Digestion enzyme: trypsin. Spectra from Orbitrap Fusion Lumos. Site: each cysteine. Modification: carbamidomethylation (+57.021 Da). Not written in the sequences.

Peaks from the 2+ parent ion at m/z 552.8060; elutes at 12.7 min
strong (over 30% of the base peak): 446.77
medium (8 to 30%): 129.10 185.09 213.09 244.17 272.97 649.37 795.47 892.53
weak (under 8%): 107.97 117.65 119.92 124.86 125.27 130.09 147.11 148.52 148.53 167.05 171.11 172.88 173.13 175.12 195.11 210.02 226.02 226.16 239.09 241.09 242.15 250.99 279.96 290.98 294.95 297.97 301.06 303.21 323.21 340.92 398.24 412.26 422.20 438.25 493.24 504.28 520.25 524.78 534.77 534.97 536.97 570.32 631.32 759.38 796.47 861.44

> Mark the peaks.
147.11 = y1 +K; 244.17 = y2 +P; 412.26 = y4 +PA; 242.15 = y5(2+) +A; 570.32 = y6 +S; 795.47 = y8 +PK; 398.24 = y8(2+); 892.53 = y9 +P; 446.77 = y9(2+); 504.28 = y10(2+) +D; 213.09 = b2 +PD; 861.44 = b9; 129.10 = y1-H2O; 130.09 = y1-NH3; 226.16 = y2-H2O; 438.25 = y9-NH3(2+); 185.09 = a2; 195.11 = internal PP; 323.21 = internal PPK

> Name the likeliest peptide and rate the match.
PDPPKSAPAPK - near certain, 99%

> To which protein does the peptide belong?
Histone H2B (LOC121399127, A0A8J1M110), residues 2 to 12.

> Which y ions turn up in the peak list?
y1, y2, y4, y5, y6, y8, y9 and y10.

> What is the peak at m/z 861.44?
For m/z 861.44, the assignment is b9: the first 9 residues (PDPPKSAPA), charge 1+.

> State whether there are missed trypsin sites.
n = 1; after K5.